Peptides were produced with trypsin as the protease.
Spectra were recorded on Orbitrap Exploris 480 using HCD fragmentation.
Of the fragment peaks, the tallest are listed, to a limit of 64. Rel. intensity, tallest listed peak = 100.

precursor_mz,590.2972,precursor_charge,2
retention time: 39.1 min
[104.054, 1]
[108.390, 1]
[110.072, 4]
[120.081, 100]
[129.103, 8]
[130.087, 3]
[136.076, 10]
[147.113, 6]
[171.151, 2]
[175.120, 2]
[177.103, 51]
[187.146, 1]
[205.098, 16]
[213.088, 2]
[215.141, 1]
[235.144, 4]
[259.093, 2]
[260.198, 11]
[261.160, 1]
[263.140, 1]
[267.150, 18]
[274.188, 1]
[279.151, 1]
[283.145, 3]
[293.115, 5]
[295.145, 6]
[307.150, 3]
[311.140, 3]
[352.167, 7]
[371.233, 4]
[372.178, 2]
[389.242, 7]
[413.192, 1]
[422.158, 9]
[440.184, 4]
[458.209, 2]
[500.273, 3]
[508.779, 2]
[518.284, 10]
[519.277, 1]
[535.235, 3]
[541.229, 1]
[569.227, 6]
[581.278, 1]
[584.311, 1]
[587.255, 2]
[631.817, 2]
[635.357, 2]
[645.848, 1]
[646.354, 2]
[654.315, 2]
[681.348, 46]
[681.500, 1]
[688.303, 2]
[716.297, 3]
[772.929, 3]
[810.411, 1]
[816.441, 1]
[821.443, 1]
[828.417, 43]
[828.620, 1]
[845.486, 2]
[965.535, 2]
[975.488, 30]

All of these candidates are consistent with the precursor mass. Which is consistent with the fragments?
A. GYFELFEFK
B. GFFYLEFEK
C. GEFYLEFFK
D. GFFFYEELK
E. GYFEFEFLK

The answer is D. The matched b and y ions number 1 for A, 5 for B, 1 for C, 9 for D and 2 for E.

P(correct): 90%
Fragment assignments:
120.081  imm. F
129.103  y(1)-H2O
130.087  y(1)-NH3
136.076  imm. Y
147.113  y(1)
177.103  a(2)
205.098  b(2)
259.093  internal EE
260.198  y(2)
267.150  internal FF-CO
283.145  internal FY-CO
293.115  internal YE
295.145  internal FF
311.140  internal FY
352.167  b(3)
371.233  y(3)-H2O
372.178  internal EEL
389.242  y(3)
422.158  internal YEE
440.184  internal FYE
458.209  internal FFY
500.273  y(4)-H2O
518.284  y(4)
569.227  internal FYEE
587.255  internal FFYE
681.348  y(5)
810.411  y(6)-H2O
828.417  y(6)
975.488  y(7)